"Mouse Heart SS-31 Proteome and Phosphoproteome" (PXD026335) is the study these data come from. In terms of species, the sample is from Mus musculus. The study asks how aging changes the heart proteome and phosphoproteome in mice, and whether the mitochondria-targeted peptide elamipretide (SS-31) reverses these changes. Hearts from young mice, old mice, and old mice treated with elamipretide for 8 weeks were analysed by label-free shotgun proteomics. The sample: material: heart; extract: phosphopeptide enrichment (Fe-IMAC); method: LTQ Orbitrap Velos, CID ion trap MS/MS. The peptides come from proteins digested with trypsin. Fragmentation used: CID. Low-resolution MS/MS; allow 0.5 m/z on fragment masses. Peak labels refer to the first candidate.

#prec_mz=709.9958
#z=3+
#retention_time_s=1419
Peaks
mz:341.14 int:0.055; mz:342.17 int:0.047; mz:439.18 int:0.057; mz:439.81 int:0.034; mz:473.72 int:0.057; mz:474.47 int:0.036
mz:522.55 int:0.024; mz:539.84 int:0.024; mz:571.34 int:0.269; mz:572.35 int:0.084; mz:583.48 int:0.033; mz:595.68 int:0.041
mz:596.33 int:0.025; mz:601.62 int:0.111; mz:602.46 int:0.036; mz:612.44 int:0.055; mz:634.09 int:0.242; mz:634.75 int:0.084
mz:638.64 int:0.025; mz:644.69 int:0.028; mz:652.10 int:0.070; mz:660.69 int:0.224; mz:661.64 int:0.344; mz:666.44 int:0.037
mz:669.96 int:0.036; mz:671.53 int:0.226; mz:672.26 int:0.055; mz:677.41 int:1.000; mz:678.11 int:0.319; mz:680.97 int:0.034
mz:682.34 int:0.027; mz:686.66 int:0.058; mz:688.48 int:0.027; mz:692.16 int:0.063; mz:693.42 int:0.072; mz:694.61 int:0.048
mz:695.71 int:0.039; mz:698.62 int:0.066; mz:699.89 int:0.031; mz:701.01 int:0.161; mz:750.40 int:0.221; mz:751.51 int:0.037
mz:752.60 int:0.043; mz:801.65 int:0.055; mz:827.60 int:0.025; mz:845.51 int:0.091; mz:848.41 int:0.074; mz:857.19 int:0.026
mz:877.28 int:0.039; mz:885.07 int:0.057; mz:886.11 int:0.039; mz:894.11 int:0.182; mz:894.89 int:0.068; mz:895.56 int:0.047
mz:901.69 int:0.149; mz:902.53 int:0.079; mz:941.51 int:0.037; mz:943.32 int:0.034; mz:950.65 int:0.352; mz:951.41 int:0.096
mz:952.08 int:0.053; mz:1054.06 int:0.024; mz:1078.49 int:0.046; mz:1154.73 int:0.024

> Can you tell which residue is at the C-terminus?
Lysine [K].

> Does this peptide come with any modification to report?
Yes, this peptide has phosphorylation on S11.

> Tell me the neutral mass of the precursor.
2126.966 Da, i.e. (m/z − 1.00728) × 3.

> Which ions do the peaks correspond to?
y3 (341.14); y7 (693.42); y18(2+) (950.65); y18(3+) (634.09); b19(3+) (661.64); y10-H3PO4(2+) (473.72); y18-H3PO4(2+) (901.69); b17-H3PO4(2+) (845.51); y17(2+) or b18-H3PO4(2+) (894.11); prec-H3PO4(3+) (677.41)

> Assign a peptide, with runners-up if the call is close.
VELGQNGEEKS[Phospho]PSGASHPPK
Probability: 95%

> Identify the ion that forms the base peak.
The peak at m/z 677.41 is the ion prec-H3PO4(3+), which here means the whole peptide after loss of phosphoric acid.